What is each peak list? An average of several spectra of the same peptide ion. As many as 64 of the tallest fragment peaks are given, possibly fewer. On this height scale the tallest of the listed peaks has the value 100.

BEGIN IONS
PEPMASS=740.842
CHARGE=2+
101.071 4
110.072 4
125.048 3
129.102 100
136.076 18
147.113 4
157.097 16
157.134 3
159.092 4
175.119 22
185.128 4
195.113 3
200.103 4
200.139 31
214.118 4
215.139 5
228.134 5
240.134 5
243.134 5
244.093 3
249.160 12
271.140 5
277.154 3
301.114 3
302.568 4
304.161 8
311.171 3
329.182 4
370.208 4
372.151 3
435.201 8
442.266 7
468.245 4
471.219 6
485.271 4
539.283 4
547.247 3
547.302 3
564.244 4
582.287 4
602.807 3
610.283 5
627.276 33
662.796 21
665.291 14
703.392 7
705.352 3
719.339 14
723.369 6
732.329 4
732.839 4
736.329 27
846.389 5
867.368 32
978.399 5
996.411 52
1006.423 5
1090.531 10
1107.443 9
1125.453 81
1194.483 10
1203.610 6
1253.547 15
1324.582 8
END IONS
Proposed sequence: (carb)-IAKEEMATEMER
Assignment confidence: 0.99
Molecular formula: C59H101N17O23S2
Intensity explained: 71%
Protein match: Cysteine desulfurase IscS (iscS, P0A6B7)
Residues: 258-269
Species: Escherichia coli
Peak labels:
129.102: a1
157.097: b1
175.119: y1
200.139: a2
228.134: b2
304.161: y2
311.171: AKE-H2O internal
329.182: AKE internal
435.201: y3
468.245: b4-NH3
485.271: b4
564.244: y4
627.276: y10++
662.796: y11++
665.291: y5
732.329: precursor-NH3++
732.839: precursor-NH3++ isotope
736.329: y6
867.368: y7
978.399: y8-H2O
996.411: y8
1107.443: y9-H2O
1125.453: y9
1253.547: y10
1324.582: y11

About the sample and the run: Organism: Escherichia coli. Precursor fragmentation: HCD.